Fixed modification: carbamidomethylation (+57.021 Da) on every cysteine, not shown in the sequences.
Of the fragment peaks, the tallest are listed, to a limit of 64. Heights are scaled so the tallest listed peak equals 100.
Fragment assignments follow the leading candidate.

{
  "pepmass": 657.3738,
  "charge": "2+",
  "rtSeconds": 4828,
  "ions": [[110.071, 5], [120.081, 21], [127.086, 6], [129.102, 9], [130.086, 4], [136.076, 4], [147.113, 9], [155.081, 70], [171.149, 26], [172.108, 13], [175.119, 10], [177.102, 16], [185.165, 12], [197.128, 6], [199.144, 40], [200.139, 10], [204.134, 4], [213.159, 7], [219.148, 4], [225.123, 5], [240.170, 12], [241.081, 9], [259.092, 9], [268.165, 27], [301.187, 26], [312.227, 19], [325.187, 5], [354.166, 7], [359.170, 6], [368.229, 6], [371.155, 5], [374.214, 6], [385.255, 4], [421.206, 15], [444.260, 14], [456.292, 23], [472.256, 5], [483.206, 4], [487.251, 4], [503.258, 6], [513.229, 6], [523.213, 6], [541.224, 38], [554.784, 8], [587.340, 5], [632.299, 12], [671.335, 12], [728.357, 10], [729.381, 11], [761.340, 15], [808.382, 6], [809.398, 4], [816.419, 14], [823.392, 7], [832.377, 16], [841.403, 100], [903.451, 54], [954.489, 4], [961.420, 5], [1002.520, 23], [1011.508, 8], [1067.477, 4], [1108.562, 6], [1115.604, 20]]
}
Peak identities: {"171.15": "a2", "175.12": "y1", "199.14": "b2", "312.23": "b3", "368.23": "y3-17", "371.16": "internal SDAP", "385.26": "y3", "456.29": "y4", "729.38": "y7", "816.42": "y8", "903.45": "y9", "1002.52": "y10", "1115.60": "y11"}
Rank 1: VVLVSSASDAPLR
Posterior probability: 99%
Precursor error: -1.5 ppm
Intensity explained: 29%
Bond coverage: 8 of 12
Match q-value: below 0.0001
From protein: Utrophin (Utrn, E9Q6R7)
Residues: 2206-2218
Precursor neutral mass: 1312.733 Da

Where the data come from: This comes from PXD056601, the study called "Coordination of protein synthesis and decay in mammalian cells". This sample is of Mus musculus origin. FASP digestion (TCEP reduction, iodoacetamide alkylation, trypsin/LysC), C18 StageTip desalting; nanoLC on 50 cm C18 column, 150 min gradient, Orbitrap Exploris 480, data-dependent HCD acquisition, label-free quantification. Protease for the digest: trypsin. How were the spectra acquired? On Orbitrap Exploris 480, using HCD.